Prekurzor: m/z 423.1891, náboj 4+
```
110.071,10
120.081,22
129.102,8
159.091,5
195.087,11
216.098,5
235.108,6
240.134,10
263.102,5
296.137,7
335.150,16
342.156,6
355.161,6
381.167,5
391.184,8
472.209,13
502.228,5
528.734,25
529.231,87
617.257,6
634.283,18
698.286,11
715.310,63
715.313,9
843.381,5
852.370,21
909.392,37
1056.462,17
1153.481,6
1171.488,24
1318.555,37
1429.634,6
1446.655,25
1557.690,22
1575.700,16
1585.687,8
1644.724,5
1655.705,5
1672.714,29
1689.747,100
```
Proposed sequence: NEKFDFGHWGHC(cam)R
Confidence: firm
Chemical formula: C75H100N24O20S
Mass error: +0.4 ppm
Matched intensity: 89%
Precursor neutral mass: 1688.727 Da
Peak annotations:
  335.150 y2
  472.209 y3
  529.231 y4
  715.310 y5
  852.370 y6
  909.392 y7
  1056.462 y8
  528.734 y8++
  1171.488 y9
  1318.555 y10
  1446.655 y11
  1575.700 y12
  634.283 b5
  391.184 b6++
  698.286 y5-NH3
  1153.481 y9-H2O
  1429.634 y11-NH3
  715.313 y11-NH3++
  1557.690 y12-H2O
  355.161 b3-NH3
  502.228 b4-NH3
  617.257 b5-NH3
  216.098 a2
  1689.747 precursor
  195.087 int(GH)
  235.108 int(FD-CO)
  263.102 int(FD)
  342.156 int(FGH)
  381.167 int(GHW)
  110.071 immonium H
  120.081 immonium F
  159.091 immonium W

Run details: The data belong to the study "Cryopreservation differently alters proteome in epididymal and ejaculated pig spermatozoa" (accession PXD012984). organism=Sus scrofa domesticus. Sperm pellets extracted in urea/thiourea/CHAPS buffer, cleaned by 1D SDS-PAGE, in-gel trypsin digestion; nanoLC C18 180 min gradient on TripleTOF 5600, data-dependent acquisition for the spectral library and SWATH for quantification. Sample details: material: spermatozoa. The sample was digested using trypsin. Instrument used: TripleTOF 5600.